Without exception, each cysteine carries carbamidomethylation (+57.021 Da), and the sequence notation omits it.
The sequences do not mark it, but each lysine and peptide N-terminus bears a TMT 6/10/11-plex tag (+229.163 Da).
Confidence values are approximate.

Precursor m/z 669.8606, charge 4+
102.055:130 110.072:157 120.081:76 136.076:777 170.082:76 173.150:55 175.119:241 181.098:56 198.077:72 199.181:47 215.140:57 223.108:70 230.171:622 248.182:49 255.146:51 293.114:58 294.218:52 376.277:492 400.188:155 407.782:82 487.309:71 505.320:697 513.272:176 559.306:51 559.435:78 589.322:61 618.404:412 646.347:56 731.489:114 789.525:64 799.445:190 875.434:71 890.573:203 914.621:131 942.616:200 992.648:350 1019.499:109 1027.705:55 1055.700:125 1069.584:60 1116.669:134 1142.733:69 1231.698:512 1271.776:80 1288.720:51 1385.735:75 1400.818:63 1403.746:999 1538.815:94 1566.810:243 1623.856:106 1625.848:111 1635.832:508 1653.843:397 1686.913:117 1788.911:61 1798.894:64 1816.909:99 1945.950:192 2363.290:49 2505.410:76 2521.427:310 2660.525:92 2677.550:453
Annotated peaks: 376.28 (y1), 505.32 (y2), 618.40 (y3), 731.49 (y4), 789.53 (b3), 890.57 (b4), 1116.67 (b6), 1231.70 (b7), 1288.72 (b8), 1403.75 (b9), 1566.81 (b10), 1653.84 (b11), 1816.91 (b12), 1945.95 (b13), 487.31 (y2-H2O), 1385.74 (b9-H2O), 1635.83 (b11-H2O), 1798.89 (b12-H2O), 1538.82 (a10), 1625.85 (a11), 1788.91 (a12), 293.11 (YE internal), 102.06 (imm(E)), 136.08 (imm(Y)), 230.17 (whole tag)
Suggested sequence: TTKTPEDGDYSYEIIEK
Match probability: 99%
Chemical formula: C111[13C]12H193N22[15N]3O40; Theoretical neutral mass: 2675.4150 Da; Backbone bonds with an ion: 13 of 16; Order not shown by the fragments: T1-K3, P5-E6

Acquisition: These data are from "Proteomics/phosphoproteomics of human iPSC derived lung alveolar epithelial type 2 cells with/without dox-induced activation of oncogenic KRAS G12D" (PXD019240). Organism: Homo sapiens. Conditions of this sample: strain: iPSC line with NKX2-1 GFP and SFTPC tdTomato reporters; material: iPSC-derived alveolar epithelial type 2 cells; genotype: doxycycline-inducible KRAS G12D in AAVS1; extract: whole proteome; tmt mix: doxycycline vs vehicle. For digestion, trypsin was used. Data acquired on Q Exactive HF-X. Note that fragments of known charge are reported as if singly charged.